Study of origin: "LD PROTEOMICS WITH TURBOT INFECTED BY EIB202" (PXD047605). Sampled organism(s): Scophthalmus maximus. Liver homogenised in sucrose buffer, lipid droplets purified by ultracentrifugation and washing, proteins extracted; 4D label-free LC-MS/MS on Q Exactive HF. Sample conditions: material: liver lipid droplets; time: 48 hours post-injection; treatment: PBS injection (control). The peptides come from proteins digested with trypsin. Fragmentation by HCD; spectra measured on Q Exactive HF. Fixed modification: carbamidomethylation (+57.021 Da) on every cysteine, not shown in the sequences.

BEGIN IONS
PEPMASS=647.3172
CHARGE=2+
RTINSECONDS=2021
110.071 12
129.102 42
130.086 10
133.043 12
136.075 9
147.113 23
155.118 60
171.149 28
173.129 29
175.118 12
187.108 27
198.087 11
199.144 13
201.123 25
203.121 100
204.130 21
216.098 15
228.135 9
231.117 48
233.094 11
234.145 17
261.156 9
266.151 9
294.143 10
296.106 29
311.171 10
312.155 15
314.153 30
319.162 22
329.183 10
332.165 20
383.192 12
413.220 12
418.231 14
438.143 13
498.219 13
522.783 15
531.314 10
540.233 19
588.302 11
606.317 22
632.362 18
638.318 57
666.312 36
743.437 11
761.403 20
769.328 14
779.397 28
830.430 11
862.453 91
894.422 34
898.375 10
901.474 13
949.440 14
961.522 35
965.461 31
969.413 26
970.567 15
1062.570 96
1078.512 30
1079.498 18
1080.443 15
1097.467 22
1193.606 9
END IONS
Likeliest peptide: QSLADLGM(ox)DISK
How sure: 90%
Other possibilities: none found
Formula: C53H92N14O21S
Error: -6.5 ppm
Cleavages seen: 7 of 11
Order not fixed by the main ion series: Q1-S2, G7-I10
Interpreted peaks: {"y1": 147.113, "y2": 234.145, "y6": 666.312, "y7": 779.397, "y8": 894.422, "y9": 965.461, "b2": 216.098, "b3": 329.183, "y1-H2O": 129.102, "y1-NH3": 130.086, "y8-CH4SO": 830.430, "b2-H2O": 198.087, "b3-H2O": 311.171, "b3-NH3": 312.155, "b4-NH3": 383.192, "b5-NH3": 498.219, "p-H2O++": 638.318}